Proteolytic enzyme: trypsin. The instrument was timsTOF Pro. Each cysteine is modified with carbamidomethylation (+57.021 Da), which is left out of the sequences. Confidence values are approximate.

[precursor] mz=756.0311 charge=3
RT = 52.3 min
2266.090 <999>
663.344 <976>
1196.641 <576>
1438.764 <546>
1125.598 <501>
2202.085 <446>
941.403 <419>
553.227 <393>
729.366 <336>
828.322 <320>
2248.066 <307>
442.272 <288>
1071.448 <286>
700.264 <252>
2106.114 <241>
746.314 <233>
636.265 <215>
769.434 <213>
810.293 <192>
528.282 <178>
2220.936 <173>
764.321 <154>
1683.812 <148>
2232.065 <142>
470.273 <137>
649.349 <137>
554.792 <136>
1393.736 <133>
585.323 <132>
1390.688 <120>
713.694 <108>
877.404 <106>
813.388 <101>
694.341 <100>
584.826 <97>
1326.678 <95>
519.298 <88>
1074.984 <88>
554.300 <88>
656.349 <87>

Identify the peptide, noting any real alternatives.
KNYLHIGIDAAELQM[Oxidation]GDSM[Oxidation]K
ID confidence: confident

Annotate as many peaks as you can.
470.273 b8^2, 553.227 y5, 554.300 b10-H2O^2, 554.792 b10-NH3^2, 636.265 y6-CH4SO, 656.349 b5, 663.344 b12^2, 700.264 y6, 764.321 y7-CH4SO, 769.434 b6, 828.322 y7, 877.404 y8-CH4SO, 941.403 y8, 1125.598 b10, 1196.641 b11, 1438.764 b13, 2266.090 prec

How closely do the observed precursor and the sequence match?
The calculated m/z is 756.0329, so the error is -2.4 ppm.

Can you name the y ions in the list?
y5, y6, y7 and y8.

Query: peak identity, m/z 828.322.
The identity of the m/z 828.322 peak is y7: the last 7 residues (QMGDSMK), charge 1+.